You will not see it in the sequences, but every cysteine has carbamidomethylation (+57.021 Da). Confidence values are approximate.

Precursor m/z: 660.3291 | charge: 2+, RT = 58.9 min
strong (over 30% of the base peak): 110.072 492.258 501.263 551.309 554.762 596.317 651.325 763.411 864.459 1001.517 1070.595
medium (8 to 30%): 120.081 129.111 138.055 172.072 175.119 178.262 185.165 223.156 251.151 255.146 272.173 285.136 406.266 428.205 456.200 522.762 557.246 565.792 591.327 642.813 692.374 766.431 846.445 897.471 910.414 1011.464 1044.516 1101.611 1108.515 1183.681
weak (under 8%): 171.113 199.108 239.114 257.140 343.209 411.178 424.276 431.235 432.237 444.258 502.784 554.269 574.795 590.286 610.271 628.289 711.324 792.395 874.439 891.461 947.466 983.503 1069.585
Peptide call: GNFHTATFTAPR
Confidence: 99%
Molecular formula: C59H86N18O17
Precursor mass error: +1.4 ppm
Bonds covered: 10 of 11
Protein match: RNA 2',3'-cyclic phosphodiesterase (ligT, Q2K3A5)
Position in protein: 142-153
Protein's organism: Rhizobium etli
Order not fixed by the main ion series: G1-N2
Fragment matches: 175.119 (y(1)), 272.173 (y(2)), 343.209 (y(3)), 444.258 (y(4)), 591.327 (y(5)), 692.374 (y(6)), 763.411 (y(7)), 864.459 (y(8)), 1001.517 (y(9)), 501.263 (y(9)++), 574.795 (y(10)++), 172.072 (b(2)), 456.200 (b(4)), 557.246 (b(5)), 628.289 (b(6)), 255.146 (y(2)-NH3), 846.445 (y(8)-H2O), 983.503 (y(9)-H2O), 492.258 (y(9)-H2O++), 565.792 (y(10)-H2O++), 610.271 (b(6)-H2O), 711.324 (b(7)-H2O), 428.205 (a(4)), 651.325 (precursor-H2O++), 239.114 (internal HT), 257.140 (internal FH-CO), 285.136 (internal FH), 110.072 (imm H), 120.081 (imm F)

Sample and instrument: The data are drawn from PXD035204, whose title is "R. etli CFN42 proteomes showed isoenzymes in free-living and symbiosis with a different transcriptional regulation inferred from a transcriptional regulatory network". Source species: Rhizobium etli CFN 42. The sample: strain: CFN42; material: free-living cells; setting: free-living culture; time: 6 h growth; medium: minimal medium with ammonium chloride and succinate. Protein digestion was performed with trypsin. Spectra were recorded on LTQ using HCD fragmentation.